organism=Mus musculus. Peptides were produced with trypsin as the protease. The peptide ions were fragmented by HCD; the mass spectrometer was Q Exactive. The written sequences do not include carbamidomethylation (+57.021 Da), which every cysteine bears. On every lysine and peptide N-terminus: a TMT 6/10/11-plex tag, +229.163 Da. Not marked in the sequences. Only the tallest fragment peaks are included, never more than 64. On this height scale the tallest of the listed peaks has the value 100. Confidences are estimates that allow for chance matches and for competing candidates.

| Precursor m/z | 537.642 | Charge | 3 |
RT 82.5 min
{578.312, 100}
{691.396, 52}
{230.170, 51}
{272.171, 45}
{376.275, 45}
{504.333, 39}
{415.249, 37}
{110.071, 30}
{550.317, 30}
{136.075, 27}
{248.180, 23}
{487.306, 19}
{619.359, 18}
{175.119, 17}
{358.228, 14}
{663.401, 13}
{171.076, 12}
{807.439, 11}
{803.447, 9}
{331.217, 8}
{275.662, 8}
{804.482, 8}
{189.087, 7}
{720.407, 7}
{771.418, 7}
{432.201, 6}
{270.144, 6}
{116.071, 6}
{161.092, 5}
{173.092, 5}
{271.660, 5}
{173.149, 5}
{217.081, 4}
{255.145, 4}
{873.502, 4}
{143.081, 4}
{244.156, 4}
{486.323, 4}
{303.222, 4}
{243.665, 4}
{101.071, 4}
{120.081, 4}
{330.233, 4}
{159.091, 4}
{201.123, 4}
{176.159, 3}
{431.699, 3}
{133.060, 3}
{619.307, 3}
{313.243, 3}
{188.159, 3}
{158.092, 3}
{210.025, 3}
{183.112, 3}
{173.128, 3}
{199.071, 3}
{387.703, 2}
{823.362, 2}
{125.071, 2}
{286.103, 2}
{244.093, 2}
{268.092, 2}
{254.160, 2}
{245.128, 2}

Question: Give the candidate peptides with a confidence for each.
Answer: QGYILSTDQK
Match confidence: confident, 99%

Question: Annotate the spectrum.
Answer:
101.071 → Imm-Q
136.075 → Imm-Y
161.092 → internal ST-CO
171.076 → internal ST-H2O
173.128 → internal LS-CO
183.112 → internal LS-H2O
189.087 → internal ST
199.071 → internal TD-H2O
201.123 → internal LS
217.081 → internal TD
230.170 → whole tag
244.093 → internal DQ
244.156 → y(2)-NH3++
330.233 → a(1)
358.228 → b(1)
376.275 → y(1)
415.249 → b(2)
486.323 → y(2)-H2O
487.306 → y(2)-NH3
504.333 → y(2)
550.317 → a(3)
578.312 → b(3)
619.359 → y(3)
663.401 → a(4)
691.396 → b(4)
720.407 → y(4)
804.482 → b(5)
807.439 → y(5)
873.502 → b(6)-H2O

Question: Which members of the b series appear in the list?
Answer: b1, b2, b3, b4 and b5.